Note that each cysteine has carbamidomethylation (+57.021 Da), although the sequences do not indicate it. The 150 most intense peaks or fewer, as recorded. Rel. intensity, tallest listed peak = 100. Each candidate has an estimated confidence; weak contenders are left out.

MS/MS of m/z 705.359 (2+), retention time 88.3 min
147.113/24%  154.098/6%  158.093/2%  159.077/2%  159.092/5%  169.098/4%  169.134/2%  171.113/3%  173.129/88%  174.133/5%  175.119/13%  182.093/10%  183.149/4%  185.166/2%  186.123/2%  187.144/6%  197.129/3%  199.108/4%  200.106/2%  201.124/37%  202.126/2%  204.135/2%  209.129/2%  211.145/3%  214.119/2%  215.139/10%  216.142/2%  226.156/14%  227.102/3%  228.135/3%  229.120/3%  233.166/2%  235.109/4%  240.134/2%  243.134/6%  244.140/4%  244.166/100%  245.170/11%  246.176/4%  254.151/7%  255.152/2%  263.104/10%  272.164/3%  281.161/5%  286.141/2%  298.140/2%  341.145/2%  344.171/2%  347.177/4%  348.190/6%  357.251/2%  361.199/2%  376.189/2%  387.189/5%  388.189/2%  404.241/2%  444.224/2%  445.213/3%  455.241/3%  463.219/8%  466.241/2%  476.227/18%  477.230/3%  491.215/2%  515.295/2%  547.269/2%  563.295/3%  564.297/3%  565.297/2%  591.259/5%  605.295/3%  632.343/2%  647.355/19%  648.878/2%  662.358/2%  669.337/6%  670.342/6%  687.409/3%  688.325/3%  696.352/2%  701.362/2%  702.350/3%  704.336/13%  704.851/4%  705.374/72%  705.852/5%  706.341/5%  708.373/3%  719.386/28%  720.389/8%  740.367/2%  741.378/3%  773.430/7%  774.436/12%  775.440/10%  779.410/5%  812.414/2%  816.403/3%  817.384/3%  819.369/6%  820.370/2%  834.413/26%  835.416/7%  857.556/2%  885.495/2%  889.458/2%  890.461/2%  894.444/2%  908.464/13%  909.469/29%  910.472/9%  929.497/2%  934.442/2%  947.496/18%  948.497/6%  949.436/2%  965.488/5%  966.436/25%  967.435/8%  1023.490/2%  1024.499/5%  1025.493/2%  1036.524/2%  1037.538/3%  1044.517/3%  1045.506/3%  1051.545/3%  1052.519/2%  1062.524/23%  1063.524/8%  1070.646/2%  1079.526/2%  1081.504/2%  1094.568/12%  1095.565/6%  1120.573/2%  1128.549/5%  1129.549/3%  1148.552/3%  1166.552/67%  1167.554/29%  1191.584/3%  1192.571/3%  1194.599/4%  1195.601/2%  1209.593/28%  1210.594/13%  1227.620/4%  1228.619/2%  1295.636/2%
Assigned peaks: 147.113 [y1 +K]; 244.166 [y2 +P]; 515.295 [y4 +RD]; 662.358 [y5 +F]; 719.386 [y6 +G]; 834.413 [y7 +D]; 947.496 [y8 +I]; 1062.524 [y9 +D]; 1209.593 [y10 +F]; 605.295 [y10++]; 201.124 [b2 +SI]; 348.190 [b3 +F]; 463.219 [b4 +D]; 1166.552 [b10]; 226.156 [y2-H2O]; 816.403 [y7-H2O]; 817.384 [y7-NH3]; 1044.517 [y9-H2O]; 1045.506 [y9-NH3]; 1191.584 [y10-H2O]; 1192.571 [y10-NH3]; 445.213 [b4-H2O]; 173.129 [a2]; 696.352 [p-H2O++]; 229.120 [internal DI]; 235.109 [internal FD-CO]; 263.104 [internal FD]; 286.141 [internal IDG]; 361.199 [internal GFR]; 376.189 [internal IFD]; 476.227 [internal DGFR]; 491.215 [internal FDID]; 174.133 [a2 isotope]; 202.126 [b2 isotope]; 245.170 [y2 isotope]; 246.176 [y2 2nd isotope]; 477.230 [internal DGFR isotope]; 720.389 [y6 isotope]; 835.416 [y7 isotope]; 948.497 [y8 isotope]; 1063.524 [y9 isotope]; 1167.554 [b10 isotope]; 1210.594 [y10 isotope]
Peptide: SIFDIDGFRDPK, probability 0.99
Explained intensity: 54%
Bond coverage: 9 of 11

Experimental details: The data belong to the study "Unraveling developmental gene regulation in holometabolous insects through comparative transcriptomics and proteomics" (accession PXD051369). The sample was taken from Bombyx mori. Experimental condition: material: whole animal; time: pupa, day 3 post-pupation; stage: pupa. The proteins underwent trypsin digestion. How were the spectra acquired? On Orbitrap Exploris 480, using HCD.